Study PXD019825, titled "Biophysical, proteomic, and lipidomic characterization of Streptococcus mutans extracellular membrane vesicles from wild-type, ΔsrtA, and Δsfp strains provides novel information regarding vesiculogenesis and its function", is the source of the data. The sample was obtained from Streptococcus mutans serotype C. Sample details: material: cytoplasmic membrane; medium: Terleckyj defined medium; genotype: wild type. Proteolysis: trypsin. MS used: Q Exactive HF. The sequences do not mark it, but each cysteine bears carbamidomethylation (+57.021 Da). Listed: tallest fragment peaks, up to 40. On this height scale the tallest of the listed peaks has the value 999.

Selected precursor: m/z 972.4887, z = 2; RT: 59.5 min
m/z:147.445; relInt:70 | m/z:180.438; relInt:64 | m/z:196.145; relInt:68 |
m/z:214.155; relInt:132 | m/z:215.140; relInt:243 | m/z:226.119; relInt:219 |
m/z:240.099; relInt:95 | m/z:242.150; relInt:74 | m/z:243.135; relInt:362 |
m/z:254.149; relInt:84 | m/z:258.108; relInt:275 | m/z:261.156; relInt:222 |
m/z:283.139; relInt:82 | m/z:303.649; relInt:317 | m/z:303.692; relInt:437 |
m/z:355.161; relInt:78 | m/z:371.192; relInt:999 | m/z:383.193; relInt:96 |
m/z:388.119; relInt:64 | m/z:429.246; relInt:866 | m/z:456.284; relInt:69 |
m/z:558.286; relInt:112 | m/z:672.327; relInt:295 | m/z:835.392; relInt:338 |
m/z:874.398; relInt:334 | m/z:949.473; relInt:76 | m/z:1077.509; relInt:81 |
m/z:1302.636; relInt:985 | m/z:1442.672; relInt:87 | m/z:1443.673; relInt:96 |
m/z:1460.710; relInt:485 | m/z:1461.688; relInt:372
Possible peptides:
- IEQIGTPQELYNEPANK | 99%
Mods: none
Theoretical neutral mass: 1942.9636 Da
Explained intensity: 75%
Peak annotations:
internal QI-CO: 214.16
a2: 215.14
internal PQ: 226.12
internal EQ-H2O: 240.10
internal QI: 242.15
b2: 243.14
internal EQ: 258.11
y2: 261.16
internal PAN: 283.14
internal PQE: 355.16
b3: 371.19
y4: 429.25
y5: 558.29
y6: 672.33
y7: 835.39
y9: 1077.51
y11: 1302.64
y13-H2O: 1442.67
y13-NH3: 1443.67
y13: 1460.71